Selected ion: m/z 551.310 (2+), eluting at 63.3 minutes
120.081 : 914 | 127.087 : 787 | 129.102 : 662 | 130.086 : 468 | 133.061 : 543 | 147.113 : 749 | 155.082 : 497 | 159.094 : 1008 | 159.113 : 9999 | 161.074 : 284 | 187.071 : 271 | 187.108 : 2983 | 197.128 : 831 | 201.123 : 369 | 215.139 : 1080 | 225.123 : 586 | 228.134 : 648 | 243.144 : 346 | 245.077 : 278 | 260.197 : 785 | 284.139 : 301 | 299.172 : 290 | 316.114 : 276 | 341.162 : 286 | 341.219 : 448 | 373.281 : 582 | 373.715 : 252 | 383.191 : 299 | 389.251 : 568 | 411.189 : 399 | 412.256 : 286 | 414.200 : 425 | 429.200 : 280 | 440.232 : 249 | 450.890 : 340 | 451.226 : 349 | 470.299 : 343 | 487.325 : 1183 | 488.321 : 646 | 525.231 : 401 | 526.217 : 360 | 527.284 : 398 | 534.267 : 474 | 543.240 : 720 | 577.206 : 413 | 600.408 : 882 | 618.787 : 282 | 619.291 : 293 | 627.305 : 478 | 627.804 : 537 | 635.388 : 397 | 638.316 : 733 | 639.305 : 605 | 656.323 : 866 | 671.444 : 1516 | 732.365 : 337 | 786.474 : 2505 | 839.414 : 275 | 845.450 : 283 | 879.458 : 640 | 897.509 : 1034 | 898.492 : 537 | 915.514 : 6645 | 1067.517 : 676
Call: SVEDALNILK
P(correct): 99%
Mods: none
Elemental formula: C48H84N12O17
Theoretical neutral mass: 1100.6077 Da
Bond coverage: 8 of 9
Measured neutral mass: 1100.605 Da
Order not fixed by the main ion series: S1-V2
Explained peaks:
120.081 : 914 "?" | 127.087 : 787 "?" | 129.102 : 662 "y1-H2O" | 130.086 : 468 "y1-NH3" | 133.061 : 543 "?" | 147.113 : 749 "y1" | 155.082 : 497 "?" | 159.094 : 1008 "?" | 159.113 : 9999 "a2" | 161.074 : 284 "?" | 187.071 : 271 "int(DA)" | 187.108 : 2983 "b2" | 197.128 : 831 "?" | 201.123 : 369 "?" | 215.139 : 1080 "?" | 225.123 : 586 "?" | 228.134 : 648 "int(LN)" | 243.144 : 346 "?" | 245.077 : 278 "int(ED)" | 260.197 : 785 "y2" | 284.139 : 301 "?" | 299.172 : 290 "int(ALN)" | 316.114 : 276 "int(EDA)" | 341.162 : 286 "?" | 341.219 : 448 "int(LNI)" | 373.281 : 582 "y3" | 373.715 : 252 "?" | 383.191 : 299 "?" | 389.251 : 568 "?" | 411.189 : 399 "?" | 412.256 : 286 "int(ALNI)" | 414.200 : 425 "int(DALN)" | 429.200 : 280 "int(EDAL)" | 440.232 : 249 "?" | 450.890 : 340 "?" | 451.226 : 349 "?" | 470.299 : 343 "y4-NH3" | 487.325 : 1183 "y4" | 488.321 : 646 "?" | 525.231 : 401 "?" | 526.217 : 360 "?" | 527.284 : 398 "?" | 534.267 : 474 "?" | 543.240 : 720 "?" | 577.206 : 413 "?" | 600.408 : 882 "y5" | 618.787 : 282 "?" | 619.291 : 293 "?" | 627.305 : 478 "?" | 627.804 : 537 "?" | 635.388 : 397 "?" | 638.316 : 733 "?" | 639.305 : 605 "?" | 656.323 : 866 "?" | 671.444 : 1516 "y6" | 732.365 : 337 "?" | 786.474 : 2505 "y7" | 839.414 : 275 "?" | 845.450 : 283 "?" | 879.458 : 640 "?" | 897.509 : 1034 "y8-H2O" | 898.492 : 537 "y8-NH3" | 915.514 : 6645 "y8" | 1067.517 : 676 "?"

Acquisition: Digestion enzyme: trypsin. How were the spectra acquired? On Q Exactive, using HCD.